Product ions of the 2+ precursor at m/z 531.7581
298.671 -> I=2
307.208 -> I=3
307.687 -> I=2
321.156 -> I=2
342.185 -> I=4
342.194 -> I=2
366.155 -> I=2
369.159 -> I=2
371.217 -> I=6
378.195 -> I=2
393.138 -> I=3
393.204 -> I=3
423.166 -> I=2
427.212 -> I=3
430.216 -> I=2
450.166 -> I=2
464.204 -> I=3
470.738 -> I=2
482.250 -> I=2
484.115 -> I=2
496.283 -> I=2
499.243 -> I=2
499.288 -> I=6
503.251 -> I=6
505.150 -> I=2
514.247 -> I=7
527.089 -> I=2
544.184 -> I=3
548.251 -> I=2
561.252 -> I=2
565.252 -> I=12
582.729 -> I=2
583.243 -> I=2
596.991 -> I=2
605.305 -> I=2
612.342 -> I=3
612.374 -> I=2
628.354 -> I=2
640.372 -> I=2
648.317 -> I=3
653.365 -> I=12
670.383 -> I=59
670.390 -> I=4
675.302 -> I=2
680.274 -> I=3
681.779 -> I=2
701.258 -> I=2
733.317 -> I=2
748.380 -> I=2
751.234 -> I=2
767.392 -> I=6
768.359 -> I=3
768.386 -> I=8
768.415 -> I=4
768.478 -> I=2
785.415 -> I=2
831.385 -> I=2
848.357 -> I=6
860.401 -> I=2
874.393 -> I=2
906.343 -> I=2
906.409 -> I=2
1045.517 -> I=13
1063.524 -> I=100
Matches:
- GGYDGPQGRR (prob. 0.90)
Formula: C43H67N17O15 | Calculated monoisotopic mass: 1061.5003 Da | Error: +1.3 ppm | Precursor neutral mass: 1061.502 Da | Order not fixed by the main ion series: G2-Y3, P6-R10
Annotated peaks: y6 = 670.383; y6-17 = 653.365; y7-17 = 768.386; y3-17 = 371.217; y9^2 = 503.251; y7-18 = 767.392; y7^2 = 393.204; b4 = 393.138; b5 = 450.166; y5-17^2 = 298.671; int QGR = 342.194; y7 = 785.415

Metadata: Biological source: Arabidopsis thaliana. The sample: material: seedlings; time: 10 days; extract: anti-GFP immunoprecipitation. Digestion enzyme: trypsin. MS instrument: timsTOF Pro | fragmentation: CID.